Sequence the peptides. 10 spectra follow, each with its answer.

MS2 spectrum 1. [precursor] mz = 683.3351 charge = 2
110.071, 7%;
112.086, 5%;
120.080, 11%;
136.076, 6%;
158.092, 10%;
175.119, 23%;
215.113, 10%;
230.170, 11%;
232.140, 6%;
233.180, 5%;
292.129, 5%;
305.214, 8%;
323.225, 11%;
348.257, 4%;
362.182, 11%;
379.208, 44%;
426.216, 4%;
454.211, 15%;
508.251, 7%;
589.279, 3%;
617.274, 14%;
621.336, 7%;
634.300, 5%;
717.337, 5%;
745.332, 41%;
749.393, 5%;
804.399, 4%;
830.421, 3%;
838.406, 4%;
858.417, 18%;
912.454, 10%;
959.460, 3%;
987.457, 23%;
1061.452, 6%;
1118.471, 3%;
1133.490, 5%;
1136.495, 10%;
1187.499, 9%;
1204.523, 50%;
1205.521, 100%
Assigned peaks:
175.119 y1 +R
232.140 y2 +G
379.208 y3 +F
508.251 y4 +E
621.336 y5 +L
749.393 y6 +Q
912.454 y7 +Y
454.211 b1 +[+304.2071]-C[+45.9877]
617.274 b2 +Y
745.332 b3 +Q
858.417 b4 +L
987.457 b5 +E
158.092 y1-NH3
215.113 y2-NH3
362.182 y3-NH3
426.216 a1
589.279 a2
717.337 a3
830.421 a4
959.460 a5
292.129 internal-YQ
112.086 R-NH3 immonium
120.080 F immonium
136.076 Y immonium
305.214 whole tag
Candidates, best first: {"[+304.2071]-C[+45.9877]YQLEFGR": "90%"}

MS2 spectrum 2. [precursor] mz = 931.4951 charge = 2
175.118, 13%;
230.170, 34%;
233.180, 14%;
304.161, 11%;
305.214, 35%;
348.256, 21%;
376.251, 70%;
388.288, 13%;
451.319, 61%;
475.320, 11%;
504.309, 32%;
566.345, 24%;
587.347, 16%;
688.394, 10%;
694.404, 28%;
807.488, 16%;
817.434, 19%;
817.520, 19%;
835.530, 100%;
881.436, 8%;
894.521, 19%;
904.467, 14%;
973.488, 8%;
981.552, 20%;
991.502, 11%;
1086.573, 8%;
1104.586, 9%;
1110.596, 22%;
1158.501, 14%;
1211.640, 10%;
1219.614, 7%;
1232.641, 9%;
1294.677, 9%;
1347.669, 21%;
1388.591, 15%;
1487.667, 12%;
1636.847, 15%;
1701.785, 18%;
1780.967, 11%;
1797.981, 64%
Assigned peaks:
451.319 y1 +K(tmtpro)
566.345 y2 +D
694.404 y3 +Q
807.488 y4 +L
894.521 y5 +S
981.552 y6 +S
1110.596 y7 +E
1211.640 y8 +T
376.251 b1 +(tmtpro)-A
504.309 b2 +Q
881.436 b5 +M(ox)TE
1294.677 y9-CH4SO
587.347 b3-CH4SO
688.394 b4-CH4SO
817.434 b5-CH4SO
904.467 b6-CH4SO
991.502 b7-CH4SO
1104.586 b8-CH4SO
1232.641 b9-CH4SO
1347.669 b10-CH4SO
348.256 a1
305.214 whole tag
Candidates, best first: {"(tmtpro)-AQM(ox)TESSLQDK(tmtpro)": "99%"}

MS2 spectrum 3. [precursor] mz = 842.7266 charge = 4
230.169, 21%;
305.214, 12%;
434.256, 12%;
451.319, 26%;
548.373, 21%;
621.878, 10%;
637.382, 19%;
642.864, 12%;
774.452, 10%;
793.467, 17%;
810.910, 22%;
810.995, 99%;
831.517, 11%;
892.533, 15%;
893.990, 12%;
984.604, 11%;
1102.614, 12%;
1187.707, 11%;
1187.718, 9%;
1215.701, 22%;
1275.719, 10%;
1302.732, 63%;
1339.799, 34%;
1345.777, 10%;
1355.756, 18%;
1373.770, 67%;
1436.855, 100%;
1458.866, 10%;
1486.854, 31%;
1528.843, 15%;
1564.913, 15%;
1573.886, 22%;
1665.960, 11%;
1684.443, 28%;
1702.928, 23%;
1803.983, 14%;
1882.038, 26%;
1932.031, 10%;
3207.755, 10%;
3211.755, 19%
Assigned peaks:
451.319 y1 +K(tmtpro)
548.373 y2 +P
621.878 y9 2+
1339.799 y10 +P
1436.855 y11 +P
1564.913 y12 +Q
1665.960 y13 +T
1882.038 y15 +SE
1102.614 b7
1215.701 b8 +L
1302.732 b9 +S
1373.770 b10 +A
1486.854 b11 +L
1573.886 b12 +S
1702.928 b13 +E
1803.983 b14 +T
1932.031 b15 +Q
774.452 y12-NH3 2+
642.864 b9-H2O 2+
1355.756 b10-H2O
1187.707 a8
1345.777 a10
1458.866 a11
1684.443 precursor 2+
305.214 whole tag
Candidates, best first: {"(tmtpro)-RLQESPSLSALSETQPPSPARPSVPK(tmtpro)": "99%"}

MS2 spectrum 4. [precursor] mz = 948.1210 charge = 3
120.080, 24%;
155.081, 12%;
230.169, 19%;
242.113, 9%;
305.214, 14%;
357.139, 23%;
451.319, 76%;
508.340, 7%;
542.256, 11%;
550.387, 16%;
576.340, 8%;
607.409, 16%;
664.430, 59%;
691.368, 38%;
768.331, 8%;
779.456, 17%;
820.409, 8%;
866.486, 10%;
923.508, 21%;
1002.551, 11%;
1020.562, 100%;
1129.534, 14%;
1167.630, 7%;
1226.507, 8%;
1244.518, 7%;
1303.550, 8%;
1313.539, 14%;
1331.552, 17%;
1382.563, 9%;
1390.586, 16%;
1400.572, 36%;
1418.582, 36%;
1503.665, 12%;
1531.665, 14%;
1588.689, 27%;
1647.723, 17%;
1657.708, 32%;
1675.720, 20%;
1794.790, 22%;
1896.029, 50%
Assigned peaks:
451.319 y1 +K[+304.2071]
550.387 y2 +V
607.409 y3 +G
664.430 y4 +G
779.456 y5 +D
866.486 y6 +S
923.508 y7 +G
1020.562 y8 +P
1167.630 y9 +F
576.340 b2 +[+304.2071]-RD
691.368 b3 +D
820.409 b4 +E
1244.518 b8
1331.552 b9 +S
1418.582 b10 +S
1531.665 b11 +L
1588.689 b12 +G
1675.720 b13 +S
1002.551 y8-H2O
1226.507 b8-H2O
1313.539 b9-H2O
1400.572 b10-H2O
1657.708 b13-H2O
1303.550 a9
1390.586 a10
1503.665 a11
1647.723 a13
155.081 internal-PG
242.113 internal-PGS
357.139 internal-PGSD
120.080 F immonium
305.214 whole tag
Candidates, best first: {"[+304.2071]-RDDEC[+45.9877]SSTSSLGSFPGSDGGVK[+304.2071]": "90%"}

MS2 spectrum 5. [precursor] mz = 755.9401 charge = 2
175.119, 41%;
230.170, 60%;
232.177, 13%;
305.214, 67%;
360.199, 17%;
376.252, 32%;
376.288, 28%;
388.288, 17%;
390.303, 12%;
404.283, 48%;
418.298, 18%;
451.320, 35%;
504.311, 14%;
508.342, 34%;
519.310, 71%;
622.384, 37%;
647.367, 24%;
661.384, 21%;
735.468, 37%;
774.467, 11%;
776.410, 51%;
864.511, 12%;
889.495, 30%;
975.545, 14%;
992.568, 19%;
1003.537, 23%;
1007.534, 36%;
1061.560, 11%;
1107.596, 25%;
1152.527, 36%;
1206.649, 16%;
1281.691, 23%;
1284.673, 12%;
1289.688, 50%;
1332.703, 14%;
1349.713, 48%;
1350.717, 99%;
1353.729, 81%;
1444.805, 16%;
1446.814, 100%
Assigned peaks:
451.320 y1 +K(tmtpro)
508.342 y2 +G
622.384 y3 +N
735.468 y4 +L
864.511 y5 +E
992.568 y6 +Q
1107.596 y7 +D
404.283 b1 +(tmtpro)-V
519.310 b2 +D
647.367 b3 +Q
776.410 b4 +E
889.495 b5 +L
1003.537 b6 +N
975.545 y6-NH3
376.288 a1
305.214 whole tag
Candidates, best first: {"(tmtpro)-VDQELNGK(tmtpro)": "99%"}

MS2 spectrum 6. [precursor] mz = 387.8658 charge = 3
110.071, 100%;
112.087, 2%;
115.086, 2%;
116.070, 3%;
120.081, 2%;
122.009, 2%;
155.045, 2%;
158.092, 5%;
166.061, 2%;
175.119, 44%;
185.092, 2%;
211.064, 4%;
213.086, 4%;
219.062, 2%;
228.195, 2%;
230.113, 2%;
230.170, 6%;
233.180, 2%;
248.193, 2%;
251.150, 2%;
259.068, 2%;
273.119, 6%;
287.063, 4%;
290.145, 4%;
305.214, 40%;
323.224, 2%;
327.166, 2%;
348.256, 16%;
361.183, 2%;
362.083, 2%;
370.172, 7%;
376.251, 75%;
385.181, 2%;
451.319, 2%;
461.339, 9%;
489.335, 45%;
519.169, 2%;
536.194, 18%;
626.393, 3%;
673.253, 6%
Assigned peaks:
175.119 y1 +R
290.145 y2 +D
536.194 y4 +C[+45.9877]P
673.253 y5 +H
376.251 b1 +[+304.2071]-A
489.335 b2 +L
626.393 b3 +H
158.092 y1-NH3
273.119 y2-NH3
370.172 y3-NH3
519.169 y4-NH3
348.256 a1
461.339 a2
185.092 internal-PD-CO
213.086 internal-PD
251.150 internal-LH
259.068 internal-HC[+45.9877]-CO
287.063 internal-HC[+45.9877]
362.083 internal-C[+45.9877]PD
110.071 H immonium
112.087 R-NH3 immonium
305.214 whole tag
Candidates, best first: {"[+304.2071]-ALHC[+45.9877]PDR": "90%"}

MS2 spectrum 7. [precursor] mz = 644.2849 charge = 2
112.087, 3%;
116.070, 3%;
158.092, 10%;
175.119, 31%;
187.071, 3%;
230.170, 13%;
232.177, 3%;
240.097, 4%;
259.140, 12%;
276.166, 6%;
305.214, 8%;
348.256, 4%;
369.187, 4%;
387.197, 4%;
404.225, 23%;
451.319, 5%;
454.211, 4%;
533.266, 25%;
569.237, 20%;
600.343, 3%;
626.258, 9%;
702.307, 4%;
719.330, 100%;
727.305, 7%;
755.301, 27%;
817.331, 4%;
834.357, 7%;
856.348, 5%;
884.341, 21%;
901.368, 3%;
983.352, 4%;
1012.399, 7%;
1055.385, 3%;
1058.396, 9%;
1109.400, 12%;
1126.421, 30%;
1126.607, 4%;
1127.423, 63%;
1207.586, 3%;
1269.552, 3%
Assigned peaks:
175.119 y1 +R
276.166 y2 +T
404.225 y3 +Q
533.266 y4 +E
719.330 y6 +GE
834.357 y7 +D
454.211 b1 +[+304.2071]-C[+45.9877]
569.237 b2 +D
626.258 b3 +G
755.301 b4 +E
884.341 b5 +E
1012.399 b6 +Q
158.092 y1-NH3
259.140 y2-NH3
387.197 y3-NH3
702.307 y6-NH3
817.331 y7-NH3
727.305 a4
856.348 a5
187.071 internal-GE
112.087 R-NH3 immonium
305.214 whole tag
Candidates, best first: {"[+304.2071]-C[+45.9877]DGEEQTR": "90%"}

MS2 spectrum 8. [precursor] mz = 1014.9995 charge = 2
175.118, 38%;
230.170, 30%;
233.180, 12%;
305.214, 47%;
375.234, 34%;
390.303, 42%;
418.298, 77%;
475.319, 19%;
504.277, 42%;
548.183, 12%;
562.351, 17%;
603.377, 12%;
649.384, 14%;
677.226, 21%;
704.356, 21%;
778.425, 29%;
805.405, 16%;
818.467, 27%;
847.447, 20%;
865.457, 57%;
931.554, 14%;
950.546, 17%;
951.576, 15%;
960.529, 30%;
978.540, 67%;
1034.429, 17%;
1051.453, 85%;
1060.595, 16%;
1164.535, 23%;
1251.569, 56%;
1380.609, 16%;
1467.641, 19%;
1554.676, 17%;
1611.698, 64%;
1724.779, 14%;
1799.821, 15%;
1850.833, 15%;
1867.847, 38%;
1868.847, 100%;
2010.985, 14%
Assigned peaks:
175.118 y1 +R
375.234 y3 +LS
504.277 y4 +E
704.356 y6 +AE
805.405 y7 +T
1051.453 y9 +PC[+45.9877]
1164.535 y10 +L
1251.569 y11 +S
1380.609 y12 +E
1467.641 y13 +S
1554.676 y14 +S
1611.698 y15 +G
418.298 b1 +[+304.2071]-L
475.319 b2 +G
562.351 b3 +S
649.384 b4 +S
778.425 b5 +E
865.457 b6 +S
978.540 b7 +L
1034.429 y9-NH3
847.447 b6-H2O
960.529 b7-H2O
390.303 a1
950.546 a7
548.183 internal-PC[+45.9877]TAE
677.226 internal-PC[+45.9877]TAEE
305.214 whole tag
Candidates, best first: {"[+304.2071]-LGSSESLPC[+45.9877]TAEELSR": "90%"}

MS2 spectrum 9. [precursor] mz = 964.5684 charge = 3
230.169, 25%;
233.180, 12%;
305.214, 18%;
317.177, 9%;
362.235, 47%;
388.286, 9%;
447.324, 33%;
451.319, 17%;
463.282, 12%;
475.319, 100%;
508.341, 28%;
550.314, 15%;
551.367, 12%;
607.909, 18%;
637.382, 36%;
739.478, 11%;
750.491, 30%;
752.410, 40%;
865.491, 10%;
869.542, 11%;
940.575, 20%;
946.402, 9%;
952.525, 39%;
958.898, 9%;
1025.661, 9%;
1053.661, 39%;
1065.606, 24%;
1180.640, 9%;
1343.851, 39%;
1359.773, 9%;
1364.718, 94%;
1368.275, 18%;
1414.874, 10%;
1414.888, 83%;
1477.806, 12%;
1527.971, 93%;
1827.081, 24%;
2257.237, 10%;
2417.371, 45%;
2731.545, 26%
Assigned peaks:
451.319 y1 +K(tmtpro)
508.341 y2 +G
637.382 y3 +E
752.410 y4 +D
865.491 y5 +I
952.525 y6 +S
1065.606 y7 +I
1180.640 y8 +D
1364.718 y10 +PS
1477.806 y11 +L
2417.371 y17
362.235 b1 +(tmtpro)-G
475.319 b2 +I
551.367 b5 2+ +PPK(tmtpro)
607.909 b6 2+ +I
1343.851 b7 +E
1414.888 b8 +A
1527.971 b9 +L
1827.081 b12 +PSD
447.324 a2
958.898 precursor-NH3 3+
869.542 internal-PPK(tmtpro)IE
940.575 internal-PPK(tmtpro)IEA
305.214 whole tag
Candidates, best first: {"(tmtpro)-GIPPK(tmtpro)IEALPSDISIDEGK(tmtpro)": "99%"}

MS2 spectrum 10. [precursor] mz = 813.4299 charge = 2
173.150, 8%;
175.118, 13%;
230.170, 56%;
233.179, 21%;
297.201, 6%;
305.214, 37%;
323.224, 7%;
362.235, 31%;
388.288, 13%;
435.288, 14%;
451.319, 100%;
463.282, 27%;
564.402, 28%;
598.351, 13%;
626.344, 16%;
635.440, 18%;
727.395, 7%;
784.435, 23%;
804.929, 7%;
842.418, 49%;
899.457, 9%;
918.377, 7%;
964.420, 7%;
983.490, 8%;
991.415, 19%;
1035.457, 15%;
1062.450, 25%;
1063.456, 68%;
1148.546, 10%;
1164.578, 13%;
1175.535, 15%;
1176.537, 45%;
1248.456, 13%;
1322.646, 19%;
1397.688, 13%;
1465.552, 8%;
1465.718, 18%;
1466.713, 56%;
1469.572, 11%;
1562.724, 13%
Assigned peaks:
451.319 y1 +K[+304.2071]
564.402 y2 +I
635.440 y3 +A
784.435 y4 +C[+45.9877]
899.457 y5 +D
362.235 b1 +[+304.2071]-G
463.282 b2 +T
626.344 b3 +Y
727.395 b4 +T
842.418 b5 +D
991.415 b6 +C[+45.9877]
1062.450 b7 +A
1175.535 b8 +I
983.490 y6-NH3
435.288 a2
598.351 a3
305.214 whole tag
Candidates, best first: {"[+304.2071]-GTYTDC[+45.9877]AIK[+304.2071]": "90%"}

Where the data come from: The sample under study is from Mus musculus. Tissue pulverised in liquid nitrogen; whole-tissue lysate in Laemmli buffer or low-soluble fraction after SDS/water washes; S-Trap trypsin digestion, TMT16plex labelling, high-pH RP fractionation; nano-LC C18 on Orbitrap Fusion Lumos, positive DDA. Digestion protease: trypsin. For these measurements the instrument was Orbitrap Fusion Lumos.